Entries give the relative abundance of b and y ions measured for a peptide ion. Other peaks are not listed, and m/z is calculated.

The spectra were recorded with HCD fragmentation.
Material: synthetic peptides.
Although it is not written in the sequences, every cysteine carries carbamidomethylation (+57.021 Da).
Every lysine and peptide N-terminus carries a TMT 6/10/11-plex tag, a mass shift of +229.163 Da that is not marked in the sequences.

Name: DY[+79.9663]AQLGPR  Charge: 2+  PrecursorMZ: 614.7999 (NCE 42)
175.119 = 73 (y1)
272.172 = 71 (y2)
329.193 = 96 (y3)
345.197 = 83 (b1)
442.277 = 42 (y4)
570.336 = 12 (y5)
588.227 = 50 (b2)
641.373 = 15 (y6)
659.264 = 65 (b3)
787.323 = 100 (b4)
884.403 = 35 (y7)
900.407 = 21 (b5)
957.428 = 22 (b6)

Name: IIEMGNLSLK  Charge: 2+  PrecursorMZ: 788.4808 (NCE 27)
343.254 = 100 (b1)
376.276 = 60 (y1)
456.338 = 52 (b2)
489.360 = 21 (y2)
576.392 = 39 (y3)
585.381 = 52 (b3)
689.476 = 11 (y4)
716.421 = 29 (b4)
773.443 = 13 (b5)
803.519 = 12 (y5)
860.540 = 37 (y6)
887.486 = 15 (b6)
991.581 = 30 (y7)
1000.570 = 17 (b7)
1087.602 = 63 (b8)
1120.623 = 23 (y8)
1200.686 = 5 (b9)
1233.707 = 33 (y9)

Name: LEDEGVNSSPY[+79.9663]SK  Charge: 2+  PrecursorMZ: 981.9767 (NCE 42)
343.254 = 51 (b1)
376.276 = 45 (y1)
463.308 = 39 (y2)
472.297 = 39 (b2)
587.324 = 100 (b3)
706.337 = 4 (y3)
716.366 = 28 (b4)
773.388 = 44 (b5)
803.390 = 48 (y4)
872.456 = 21 (b6)
890.422 = 13 (y5)
977.454 = 5 (y6)
986.499 = 20 (b7)
1073.531 = 9 (b8)
1091.497 = 5 (y7)
1160.563 = 7 (b9)
1247.587 = 2 (y9)

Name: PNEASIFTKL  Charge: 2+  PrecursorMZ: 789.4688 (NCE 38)
441.266 = 32 (b2)
489.360 = 53 (y2)
570.308 = 100 (b3)
590.407 = 66 (y3)
641.346 = 59 (b4)
723.922 = 85 (b9^2)
728.378 = 92 (b5)
737.476 = 96 (y4)
841.462 = 76 (b6)
850.560 = 31 (y5)
937.592 = 54 (y6)
988.530 = 50 (b7)
1008.629 = 40 (y7)
1089.578 = 27 (b8)
1137.672 = 18 (y8)
1251.715 = 11 (y9)

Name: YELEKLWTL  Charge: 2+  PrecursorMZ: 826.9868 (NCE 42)
233.150 = 5 (y2)
393.234 = 52 (b1)
522.276 = 100 (b2)
561.334 = 80 (b5^2)
617.876 = 48 (b6^2)
635.360 = 46 (b3)
710.916 = 13 (b7^2)
761.440 = 6 (b8^2)
764.403 = 74 (b4)
889.571 = 12 (y5)
1018.613 = 8 (y6)
1121.661 = 5 (b5)
1131.698 = 4 (y7)
1260.740 = 3 (y8)

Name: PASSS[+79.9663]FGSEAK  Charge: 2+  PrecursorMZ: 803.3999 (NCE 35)
327.223 = 6 (b1)
376.276 = 100 (y1)
398.260 = 64 (b2)
447.313 = 74 (y2)
485.292 = 61 (b3)
572.324 = 25 (b4)
576.355 = 18 (y3)
663.387 = 21 (y4)
720.409 = 44 (y5)
867.477 = 46 (y6)

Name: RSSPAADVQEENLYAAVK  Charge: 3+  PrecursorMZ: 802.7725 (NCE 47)
193.639 = 1 (b1^2)
280.671 = 2 (b3^2)
329.198 = 1 (b4^2)
364.716 = 8 (b5^2)
376.276 = 37 (y1)
386.271 = 4 (b1)
400.235 = 7 (b6^2)
457.748 = 100 (b7^2)
473.303 = 2 (b2)
475.344 = 16 (y2)
507.283 = 9 (b8^2)
546.381 = 14 (y3)
560.335 = 2 (b3)
571.312 = 12 (b9^2)
617.418 = 11 (y4)
635.833 = 6 (b10^2)
728.425 = 3 (b5)
757.376 = 3 (b12^2)
780.482 = 4 (y5)
799.462 = 3 (b6)
914.489 = 26 (b7)
1013.558 = 2 (b8)